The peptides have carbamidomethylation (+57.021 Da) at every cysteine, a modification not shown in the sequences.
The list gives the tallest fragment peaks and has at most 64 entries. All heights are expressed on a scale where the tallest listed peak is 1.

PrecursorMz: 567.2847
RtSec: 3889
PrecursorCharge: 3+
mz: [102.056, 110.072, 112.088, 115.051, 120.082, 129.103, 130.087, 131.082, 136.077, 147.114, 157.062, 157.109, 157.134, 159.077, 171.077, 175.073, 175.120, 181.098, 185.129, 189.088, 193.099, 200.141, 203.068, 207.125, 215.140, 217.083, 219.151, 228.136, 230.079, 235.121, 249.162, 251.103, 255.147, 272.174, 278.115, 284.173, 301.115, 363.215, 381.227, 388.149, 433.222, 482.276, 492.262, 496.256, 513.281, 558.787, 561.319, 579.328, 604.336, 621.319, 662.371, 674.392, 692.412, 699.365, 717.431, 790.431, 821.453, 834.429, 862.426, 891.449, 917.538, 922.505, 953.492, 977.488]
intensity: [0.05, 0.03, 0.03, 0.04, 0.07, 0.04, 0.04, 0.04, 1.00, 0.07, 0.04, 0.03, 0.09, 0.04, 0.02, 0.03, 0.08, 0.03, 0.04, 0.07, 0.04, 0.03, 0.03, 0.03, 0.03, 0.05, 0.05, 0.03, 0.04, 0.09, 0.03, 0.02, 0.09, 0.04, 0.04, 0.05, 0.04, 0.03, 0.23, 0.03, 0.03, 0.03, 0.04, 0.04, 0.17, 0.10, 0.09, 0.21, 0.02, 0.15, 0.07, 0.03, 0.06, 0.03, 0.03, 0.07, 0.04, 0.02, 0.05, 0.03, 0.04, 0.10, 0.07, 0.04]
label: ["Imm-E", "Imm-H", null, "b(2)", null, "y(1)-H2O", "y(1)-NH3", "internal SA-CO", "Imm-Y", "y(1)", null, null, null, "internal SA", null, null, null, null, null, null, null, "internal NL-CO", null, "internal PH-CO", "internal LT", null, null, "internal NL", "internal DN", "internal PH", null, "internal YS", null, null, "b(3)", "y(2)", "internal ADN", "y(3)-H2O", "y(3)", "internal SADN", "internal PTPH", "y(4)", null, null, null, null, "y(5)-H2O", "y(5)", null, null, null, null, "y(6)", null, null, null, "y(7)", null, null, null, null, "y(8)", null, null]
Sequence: GGYSADNLTEIPTPHK (almost certain)
Formula: C74H114N20O26
Share of listed intensity explained: 59%
Bond coverage: 10 of 15
Protein match: Mitochondrial 37S ribosomal protein MRPS35 (CAALFM_C205300CA, A0A1D8PHE0)
Order not shown by the fragments: S4-L8
Further peaks fit a co-eluting peptide: RGALDWYPR/2 at m/z 567.30, with y(1) 175.120, y(2) 272.174, b(5) 513.281, y(4) 621.319, b(6) 699.365, b(7) 862.426, y(8) 977.488

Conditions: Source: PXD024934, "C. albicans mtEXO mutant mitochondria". The sample derives from Candida albicans. Conditions of this sample: material: isolated mitochondria; extract: FASP trypsin digest. Proteolytic enzyme: trypsin. Acquired on LTQ Orbitrap Elite with HCD.